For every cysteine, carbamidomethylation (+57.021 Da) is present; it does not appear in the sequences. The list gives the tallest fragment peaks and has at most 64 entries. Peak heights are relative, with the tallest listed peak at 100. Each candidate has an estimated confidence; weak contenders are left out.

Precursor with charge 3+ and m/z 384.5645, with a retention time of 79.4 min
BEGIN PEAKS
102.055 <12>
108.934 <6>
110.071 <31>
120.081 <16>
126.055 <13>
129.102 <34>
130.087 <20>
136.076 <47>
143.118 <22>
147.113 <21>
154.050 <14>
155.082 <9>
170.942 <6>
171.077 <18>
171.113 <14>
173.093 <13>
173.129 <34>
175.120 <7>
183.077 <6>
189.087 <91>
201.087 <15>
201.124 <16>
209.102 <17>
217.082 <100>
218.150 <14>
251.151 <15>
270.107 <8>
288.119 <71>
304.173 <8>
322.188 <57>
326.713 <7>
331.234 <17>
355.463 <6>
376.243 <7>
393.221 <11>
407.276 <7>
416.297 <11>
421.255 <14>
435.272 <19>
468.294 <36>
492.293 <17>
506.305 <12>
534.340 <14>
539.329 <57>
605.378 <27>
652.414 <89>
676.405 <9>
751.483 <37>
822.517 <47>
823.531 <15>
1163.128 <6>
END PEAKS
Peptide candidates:
#1 ISEAVLAHIAK [0.99]
Mods: none | Calculated mass: 1150.6710 Da | Mass error: +0.6 ppm | Matched intensity: 53% | Bond coverage: 9 of 10 | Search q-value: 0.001 | Protein: Large ribosomal subunit protein mL44 (MRPL3, P36516) | Position in protein: 191-201 | Species: Saccharomyces cerevisiae | Measured neutral mass: 1150.672 Da | Specificity: one end was not made by the enzyme | Order not shown by the fragments: I1-S2
Ion assignments:
y1 +K: 147.113
y2 +A: 218.150
y3 +I: 331.234
y4 +H: 468.294
y5 +A: 539.329
y6 +L: 652.414
y6^2+: 326.713
y7 +V: 751.483
y7^2+: 376.243
y8 +A: 822.517
b2 +IS: 201.124
y1-H2O: 129.102
y1-NH3: 130.087
a2: 173.129
int(SEA-H2O): 270.107
int(SEA): 288.119
int(LAH): 322.188
int(VLAH): 421.255
int(LAHI): 435.272
immonium E: 102.055
immonium H: 110.071

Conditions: Species: Saccharomyces cerevisiae. Experimental condition: material: mitochondria. The protease here was trypsin. Recorded on Orbitrap Exploris 480.